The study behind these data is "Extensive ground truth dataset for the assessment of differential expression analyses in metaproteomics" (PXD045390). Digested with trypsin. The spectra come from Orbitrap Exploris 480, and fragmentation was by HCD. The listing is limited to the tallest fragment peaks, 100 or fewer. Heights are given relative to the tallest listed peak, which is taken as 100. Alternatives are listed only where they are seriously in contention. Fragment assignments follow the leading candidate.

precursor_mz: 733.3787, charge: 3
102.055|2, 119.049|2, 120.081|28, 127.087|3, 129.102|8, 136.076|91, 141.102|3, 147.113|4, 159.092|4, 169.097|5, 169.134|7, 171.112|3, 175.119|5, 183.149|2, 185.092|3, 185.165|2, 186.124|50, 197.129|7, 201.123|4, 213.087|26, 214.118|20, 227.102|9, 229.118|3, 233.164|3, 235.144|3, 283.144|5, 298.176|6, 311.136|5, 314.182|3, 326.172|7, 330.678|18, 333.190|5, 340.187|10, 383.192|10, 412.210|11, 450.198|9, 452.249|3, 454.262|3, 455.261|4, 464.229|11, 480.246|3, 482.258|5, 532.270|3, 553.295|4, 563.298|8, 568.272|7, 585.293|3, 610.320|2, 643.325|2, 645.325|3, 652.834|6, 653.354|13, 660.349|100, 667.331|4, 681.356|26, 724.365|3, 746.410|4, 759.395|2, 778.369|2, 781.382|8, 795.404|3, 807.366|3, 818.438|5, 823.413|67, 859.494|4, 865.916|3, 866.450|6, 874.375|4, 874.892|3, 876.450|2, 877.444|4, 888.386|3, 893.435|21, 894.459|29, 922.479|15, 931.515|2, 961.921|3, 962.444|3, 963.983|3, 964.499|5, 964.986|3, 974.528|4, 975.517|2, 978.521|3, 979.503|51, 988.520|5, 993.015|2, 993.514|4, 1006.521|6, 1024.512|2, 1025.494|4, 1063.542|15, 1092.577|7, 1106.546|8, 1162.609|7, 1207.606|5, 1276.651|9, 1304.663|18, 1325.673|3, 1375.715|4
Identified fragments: 175.119 is y1 +R; 333.190 is y3 +GT; 464.229 is y4 +M; 563.298 is y5 +V; 660.349 is y6 +P; 330.678 is y6++; 823.413 is y7 +Y; 412.210 is y7++; 922.479 is y8 +V; 979.503 is y9 +G; 1092.577 is y10 +I; 1207.606 is y11 +D; 1304.663 is y12 +P; 652.834 is y12++; 993.015 is y20++; 214.118 is b2 +NV; 553.295 is b5 +PEL; 610.320 is b6 +G; 667.331 is b7 +G; 724.365 is b8 +G; 781.382 is b9 +G; 894.459 is b10 +L; 1106.546 is b12 +PD; 1276.651 is b14 +IG; 1375.715 is b15 +V; 643.325 is y6-NH3; 876.450 is b10-H2O; 877.444 is b10-NH3; 186.124 is a2; 169.134 is int(VP-CO); 171.112 is int(LG); 185.092 is int(PD-CO); 197.129 is int(VP); 201.123 is int(DI-CO); 213.087 is int(PD); 227.102 is int(PE); 229.118 is int(DI); 326.172 is int(VPE); 340.187 is int(PEL); 383.192 is int(GLPD); 482.258 is int(PDIGV); 645.325 is int(PDIGVY); 102.055 is imm. E; 136.076 is imm. Y; 993.514 is y20++ M+1
Candidate: NVPELGGGGLPDIGVYPVMGTR - 99%
Formula: C97H156N26O30S; Precursor mass error: -2.7 ppm; Backbone bonds with an ion: 17 of 21; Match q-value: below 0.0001; Order not fixed by the main ion series: N1-V2, P3-L5, G20-T21